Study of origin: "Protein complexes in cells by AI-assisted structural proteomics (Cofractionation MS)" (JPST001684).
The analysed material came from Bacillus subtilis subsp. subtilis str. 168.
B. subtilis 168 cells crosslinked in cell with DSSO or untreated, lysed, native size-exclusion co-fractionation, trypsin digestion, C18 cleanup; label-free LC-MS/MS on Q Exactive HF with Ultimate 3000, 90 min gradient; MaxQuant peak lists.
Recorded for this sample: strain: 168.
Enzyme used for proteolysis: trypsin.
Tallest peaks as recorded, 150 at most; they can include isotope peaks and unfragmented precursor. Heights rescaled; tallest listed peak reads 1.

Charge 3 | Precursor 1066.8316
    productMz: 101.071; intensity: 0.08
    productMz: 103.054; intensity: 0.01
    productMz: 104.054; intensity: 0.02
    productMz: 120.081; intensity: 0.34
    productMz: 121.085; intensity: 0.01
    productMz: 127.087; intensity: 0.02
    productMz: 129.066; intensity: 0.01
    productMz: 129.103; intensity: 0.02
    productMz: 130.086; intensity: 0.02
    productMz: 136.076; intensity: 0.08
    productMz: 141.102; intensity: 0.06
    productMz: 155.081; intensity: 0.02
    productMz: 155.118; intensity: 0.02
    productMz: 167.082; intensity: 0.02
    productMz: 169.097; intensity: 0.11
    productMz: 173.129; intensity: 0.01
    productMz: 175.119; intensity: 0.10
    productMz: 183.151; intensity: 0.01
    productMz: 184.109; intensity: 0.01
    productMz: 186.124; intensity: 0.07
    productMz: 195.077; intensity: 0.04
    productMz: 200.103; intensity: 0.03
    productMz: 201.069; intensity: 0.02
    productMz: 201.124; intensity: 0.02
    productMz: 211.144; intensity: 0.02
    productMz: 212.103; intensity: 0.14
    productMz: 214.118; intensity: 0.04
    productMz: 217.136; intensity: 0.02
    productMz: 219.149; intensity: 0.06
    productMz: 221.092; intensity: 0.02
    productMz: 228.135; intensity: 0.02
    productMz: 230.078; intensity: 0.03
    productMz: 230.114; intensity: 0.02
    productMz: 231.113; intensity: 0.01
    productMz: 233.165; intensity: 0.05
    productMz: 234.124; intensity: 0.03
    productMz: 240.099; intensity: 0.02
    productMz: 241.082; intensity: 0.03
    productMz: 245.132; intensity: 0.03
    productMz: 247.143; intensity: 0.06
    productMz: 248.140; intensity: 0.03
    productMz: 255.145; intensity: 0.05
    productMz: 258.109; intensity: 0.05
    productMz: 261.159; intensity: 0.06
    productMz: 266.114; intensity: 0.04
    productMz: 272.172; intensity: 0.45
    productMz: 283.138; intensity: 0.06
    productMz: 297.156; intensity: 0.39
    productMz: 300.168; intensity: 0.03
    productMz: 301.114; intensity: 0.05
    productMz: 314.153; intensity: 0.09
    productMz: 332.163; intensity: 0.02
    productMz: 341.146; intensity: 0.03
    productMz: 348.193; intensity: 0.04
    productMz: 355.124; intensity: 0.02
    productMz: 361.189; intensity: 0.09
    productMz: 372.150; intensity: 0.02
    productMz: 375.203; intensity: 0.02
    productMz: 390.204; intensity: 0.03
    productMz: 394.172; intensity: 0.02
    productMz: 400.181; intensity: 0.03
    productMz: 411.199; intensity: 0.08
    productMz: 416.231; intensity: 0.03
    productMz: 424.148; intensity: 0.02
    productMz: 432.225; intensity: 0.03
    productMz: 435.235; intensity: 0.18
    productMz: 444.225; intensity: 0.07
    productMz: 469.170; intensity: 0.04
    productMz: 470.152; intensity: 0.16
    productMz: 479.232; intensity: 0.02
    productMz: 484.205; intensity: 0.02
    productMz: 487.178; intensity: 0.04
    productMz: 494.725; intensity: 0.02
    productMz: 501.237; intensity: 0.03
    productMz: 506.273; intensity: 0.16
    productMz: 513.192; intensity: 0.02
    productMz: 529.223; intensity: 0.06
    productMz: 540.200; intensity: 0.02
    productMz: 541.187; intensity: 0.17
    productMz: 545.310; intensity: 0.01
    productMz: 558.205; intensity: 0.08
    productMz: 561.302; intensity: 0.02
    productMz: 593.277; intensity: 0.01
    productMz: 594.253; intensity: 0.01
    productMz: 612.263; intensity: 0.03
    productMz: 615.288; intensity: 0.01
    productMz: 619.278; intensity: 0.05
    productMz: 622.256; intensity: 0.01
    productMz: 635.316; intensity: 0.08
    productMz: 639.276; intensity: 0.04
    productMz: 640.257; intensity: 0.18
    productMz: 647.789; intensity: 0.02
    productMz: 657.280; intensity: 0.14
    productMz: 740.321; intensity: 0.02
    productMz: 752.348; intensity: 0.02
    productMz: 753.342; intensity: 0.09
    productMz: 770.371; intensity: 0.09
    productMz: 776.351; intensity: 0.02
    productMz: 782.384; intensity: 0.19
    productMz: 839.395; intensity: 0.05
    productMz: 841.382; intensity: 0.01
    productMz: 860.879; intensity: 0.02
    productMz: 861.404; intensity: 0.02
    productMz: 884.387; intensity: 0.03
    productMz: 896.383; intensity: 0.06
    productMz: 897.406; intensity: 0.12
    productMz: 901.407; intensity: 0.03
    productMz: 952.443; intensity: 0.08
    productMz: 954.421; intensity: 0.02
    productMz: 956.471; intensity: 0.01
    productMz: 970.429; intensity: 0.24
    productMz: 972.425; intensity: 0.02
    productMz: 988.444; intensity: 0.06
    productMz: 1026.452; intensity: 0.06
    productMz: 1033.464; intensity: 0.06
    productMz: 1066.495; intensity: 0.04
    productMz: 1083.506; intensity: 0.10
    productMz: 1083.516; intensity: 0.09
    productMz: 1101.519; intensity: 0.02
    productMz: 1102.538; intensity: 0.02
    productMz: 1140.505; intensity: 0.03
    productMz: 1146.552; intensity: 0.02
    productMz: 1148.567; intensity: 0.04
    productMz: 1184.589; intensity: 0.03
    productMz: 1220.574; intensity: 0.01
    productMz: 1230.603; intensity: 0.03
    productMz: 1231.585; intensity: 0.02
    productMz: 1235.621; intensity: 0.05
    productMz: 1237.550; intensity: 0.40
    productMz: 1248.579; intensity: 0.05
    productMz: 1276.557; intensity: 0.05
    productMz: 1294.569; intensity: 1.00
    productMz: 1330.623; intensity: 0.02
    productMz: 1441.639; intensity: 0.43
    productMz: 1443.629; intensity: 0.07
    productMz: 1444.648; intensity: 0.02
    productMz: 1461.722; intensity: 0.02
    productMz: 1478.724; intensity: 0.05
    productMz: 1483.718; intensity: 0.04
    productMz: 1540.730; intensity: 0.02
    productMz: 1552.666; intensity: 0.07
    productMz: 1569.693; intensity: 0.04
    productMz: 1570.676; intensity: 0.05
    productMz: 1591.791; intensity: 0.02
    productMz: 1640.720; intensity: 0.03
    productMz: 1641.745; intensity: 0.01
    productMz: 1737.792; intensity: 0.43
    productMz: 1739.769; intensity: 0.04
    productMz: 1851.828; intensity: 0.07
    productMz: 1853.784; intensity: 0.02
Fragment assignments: 101.071 (a1), 104.054 (immonium M), 120.081 (immonium F), 121.085 (immonium F isotope), 127.087 (int(GP-CO)), 136.076 (immonium Y), 141.102 (int(PA-CO)), 155.081 (int(GP)), 169.097 (int(PA)), 173.129 (int(SI-CO)), 175.119 (y1), 184.109 (int(NP-CO)), 186.124 (int(VN-CO)), 200.103 (int(AQ)), 201.124 (int(SI)), 212.103 (int(NP)), 214.118 (int(VN)), 217.136 (int(IM-CO)), 219.149 (int(FV-CO)), 230.078 (int(ND)), 230.114 (a2), 233.165 (int(IF-CO)), 240.099 (b2-H2O), 241.082 (b2-NH3), 245.132 (int(IM)), 247.143 (int(FV)), 255.145 (y2-NH3), 258.109 (b2), 261.159 (int(IF)), 272.172 (y2), 283.138 (int(NPA)), 297.156 (int(PAQ)), 301.114 (int(NDA)), 314.153 (int(IMS-H2O)), 332.163 (int(IMS)), 341.146 (int(PNE)), 348.193 (int(SIF)), 355.124 (b3-NH3), 361.189 (int(FVN)), 372.150 (b3), 400.181 (int(NDAV)), 411.199 (int(NPAQ)), 435.235 (y3), 444.225 (int(PAQF)), 469.170 (b4-H2O), 470.152 (b4-NH3), 479.232 (int(MSIF)), 487.178 (b4), 506.273 (y4), 540.200 (b5-H2O), 541.187 (b5-NH3), 619.278 (y10++), 635.316 (y5), 639.276 (b6-H2O), 640.257 (b6-NH3), 647.789 (y11++), 657.280 (b6), 753.342 (b7-NH3), 770.371 (b7), 776.351 (y13-H2O++), 782.384 (y6), 860.879 (y15-NH3++), 884.387 (b8-NH3), 897.406 (y7), 901.407 (b8), 970.429 (b9-H2O), 988.444 (b9), 1026.452 (y8), 1083.516 (b10-H2O), 1101.519 (b10), 1140.505 (y9), 1237.550 (y10), 1248.579 (b11), 1276.557 (y11-H2O), 1294.569 (y11), 1330.623 (b12-NH3), 1441.639 (y12), 1540.730 (b14-H2O), 1552.666 (y13-NH3), 1569.693 (y13), 1640.720 (y14), 1737.792 (y15), 1851.828 (y16)
Suggested sequence: QENDAVIMSIFVNPAQFGPNEDFEAYPR
Confidence in the match: 99%
Modified residues: none
Theoretical neutral mass: 3197.4764 Da
Share of listed intensity explained: 81%
Backbone bonds with an ion: 25 of 27
Protein's organism: Bacillus subtilis
Neutral mass: 3197.473 Da
Order taken from the database: Q1-E2, A5-V6